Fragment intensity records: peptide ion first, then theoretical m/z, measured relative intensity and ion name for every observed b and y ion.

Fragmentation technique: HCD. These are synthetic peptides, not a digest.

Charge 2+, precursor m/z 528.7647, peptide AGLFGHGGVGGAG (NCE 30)
129.066	21	b(2)
147.076	46	y(2)
204.098	9	y(3)
242.150	20	b(3)
261.119	15	y(4)
408.193	6	y(10)(2+)
455.730	17	b(11)(2+)
464.735	6	y(11)(2+)
474.231	7	y(7)
583.299	9	b(6)
611.290	5	y(8)
668.311	22	y(9)
697.342	13	b(8)
796.410	27	b(9)
815.379	35	y(10)
853.432	23	b(10)
910.453	100	b(11)
928.464	5	y(11)
985.485	9	y(12)

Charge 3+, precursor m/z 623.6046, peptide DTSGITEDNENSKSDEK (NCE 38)
147.113	72	y(1)
217.082	96	b(2)
276.155	100	y(2)
361.135	34	b(4)
391.182	21	y(3)
478.214	100	y(4)
525.739	25	y(9)(2+)
583.252	31	y(10)(2+)
606.309	49	y(5)
647.773	16	y(11)(2+)
693.341	57	y(6)
698.297	44	y(12)(2+)
807.384	68	y(7)
936.427	37	y(8)
1050.470	43	y(9)
1165.497	62	y(10)
1294.539	31	y(11)
1395.587	28	y(12)

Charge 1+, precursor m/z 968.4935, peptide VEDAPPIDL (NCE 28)
229.118	3	b(2)
344.145	2	b(3)
415.182	3	b(4)
457.266	5	y(4)
512.235	4	b(5)
554.318	100	y(5)
609.288	2	b(6)
625.356	3	y(6)
722.372	6	b(7)
837.399	8	b(8)

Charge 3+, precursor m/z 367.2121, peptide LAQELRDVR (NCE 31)
175.119	14	y(1)
185.128	4	b(2)
274.187	100	y(2)
329.703	10	y(5)(2+)
389.214	4	y(3)
394.225	3	y(6)(2+)
458.254	12	y(7)(2+)
493.773	31	y(8)(2+)

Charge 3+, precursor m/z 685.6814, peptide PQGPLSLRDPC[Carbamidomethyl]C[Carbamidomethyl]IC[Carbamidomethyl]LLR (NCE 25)
226.119	27	b(2)
283.140	5	b(3)
482.764	8	b(9)(2+)
546.262	3	y(8)(2+)
561.318	1	y(4)
611.306	2	b(11)(2+)
681.826	2	y(10)(2+)
738.368	6	y(11)(2+)
781.884	6	y(12)(2+)
838.426	2	y(13)(2+)
886.952	15	y(14)(2+)
915.463	100	y(15)(2+)
979.492	13	y(16)(2+)
1091.516	5	y(8)

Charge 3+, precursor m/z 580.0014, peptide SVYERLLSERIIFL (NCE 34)
132.102	13	y(1)
187.108	9	b(2)
279.170	8	y(2)
617.333	8	b(10)(2+)
630.395	5	y(10)(2+)
673.875	9	b(11)(2+)
694.917	7	y(11)(2+)
730.417	14	b(12)(2+)
776.448	100	y(12)(2+)
803.951	9	b(13)(2+)
825.983	3	y(13)(2+)
877.514	6	y(7)
990.598	2	y(8)

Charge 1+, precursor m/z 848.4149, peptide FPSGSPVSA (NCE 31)
177.087	10	y(2)
245.128	22	b(2)
373.208	100	y(4)
389.182	15	b(4)
460.240	18	y(5)
476.214	58	b(5)
672.335	37	b(7)
701.346	25	y(8)

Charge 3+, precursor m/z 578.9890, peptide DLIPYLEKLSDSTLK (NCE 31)
147.113	5	y(1)
229.118	39	b(2)
260.197	2	y(2)
342.202	5	b(3)
448.277	7	y(4)
563.304	2	y(5)
567.324	6	y(10)(2+)
648.856	10	y(11)(2+)
650.336	6	y(6)
697.382	100	y(12)(2+)
753.924	24	y(13)(2+)
763.420	8	y(7)
891.515	6	y(8)
1020.557	7	y(9)
1133.641	8	y(10)
1296.705	3	y(11)

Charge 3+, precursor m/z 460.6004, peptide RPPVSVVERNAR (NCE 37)
175.119	40	y(1)
176.111	3	b(3)(2+)
246.156	8	y(2)
254.161	12	b(2)
258.654	18	y(4)(2+)
269.161	3	b(5)(2+)
323.175	2	y(5)(2+)
360.199	14	y(3)
372.709	3	y(6)(2+)
450.282	14	b(4)
465.759	12	y(8)(2+)
510.801	6	b(9)(2+)
515.294	15	y(9)(2+)
516.300	8	y(4)
537.314	35	b(5)
563.820	89	y(10)(2+)
567.823	8	b(10)(2+)
603.341	13	b(11)(2+)
612.346	100	y(11)(2+)
636.383	25	b(6)
645.343	4	y(5)
735.451	6	b(7)
744.411	3	y(6)
864.494	5	b(8)
930.512	3	y(8)
1029.580	2	y(9)
1126.633	5	y(10)

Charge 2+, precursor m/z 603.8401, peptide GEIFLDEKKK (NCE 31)
147.113	35	y(1)
187.071	47	b(2)
275.208	18	y(2)
300.155	53	b(3)
380.732	4	y(6)(2+)
403.303	9	y(3)
447.224	16	b(4)
454.266	31	y(7)(2+)
510.808	58	y(8)(2+)
532.345	15	y(4)
560.308	5	b(5)
575.329	11	y(9)(2+)
647.372	47	y(5)
760.456	60	y(6)
907.525	100	y(7)
1020.609	24	y(8)
1060.567	9	b(9)

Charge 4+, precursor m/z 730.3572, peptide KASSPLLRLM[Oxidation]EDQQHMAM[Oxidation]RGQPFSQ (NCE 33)
147.076	100	y(1)
200.139	13	b(2)
234.108	67	y(2)
287.171	5	b(3)
374.203	8	b(4)
381.177	5	y(3)
478.230	41	y(4)
557.326	3	b(10)(2+)
584.302	10	b(15)(3+)
606.288	3	y(5)
627.982	5	b(16)(3+)
651.661	3	b(17)(3+)
653.295	3	y(11)(2+)
679.361	13	b(12)(2+)
717.324	5	y(12)(2+)
743.390	10	b(13)(2+)
771.714	15	b(20)(3+)
807.419	18	b(14)(2+)
814.400	28	b(21)(3+)
819.411	5	y(7)
849.075	5	y(21)(3+)
895.773	5	b(23)(3+)
907.096	10	y(23)(3+)
924.784	5	b(24)(3+)
930.776	10	y(24)(3+)
1037.483	15	y(9)
1157.067	8	b(20)(2+)
1168.524	8	y(10)

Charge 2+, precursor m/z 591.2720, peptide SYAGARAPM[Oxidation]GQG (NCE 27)
204.098	5	y(2)
251.103	86	b(2)
261.119	10	y(3)
322.140	28	b(3)
466.224	18	y(10)(2+)
489.727	6	b(10)(2+)
505.208	29	y(5)
553.756	25	b(11)(2+)
576.245	7	y(6)
606.299	15	b(6)
677.337	17	b(7)
732.346	12	y(7)
803.383	15	y(8)
860.404	54	y(9)
921.425	33	b(9)
931.441	100	y(10)
978.446	16	b(10)

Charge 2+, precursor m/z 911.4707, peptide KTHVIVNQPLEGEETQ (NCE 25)
147.076	35	y(1)
230.150	8	b(2)
248.124	71	y(2)
367.209	9	b(3)
377.167	16	y(3)
460.769	2	b(8)(2+)
466.277	34	b(4)
506.209	4	y(4)
509.296	4	b(9)(2+)
563.231	29	y(5)
565.838	5	b(10)(2+)
579.361	52	b(5)
630.359	17	b(11)(2+)
658.870	6	b(12)(2+)
678.430	47	b(6)
692.273	20	y(6)
723.391	30	b(13)(2+)
787.912	70	b(14)(2+)
792.473	24	b(7)
805.357	4	y(7)
838.436	100	b(15)(2+)
920.531	98	b(8)
1017.584	5	b(9)
1030.469	11	y(9)
1130.668	27	b(10)
1144.512	16	y(10)
1243.580	11	y(11)
1259.711	37	b(11)
1316.732	6	b(12)
1356.664	5	y(12)
1445.775	8	b(13)
1574.817	4	b(14)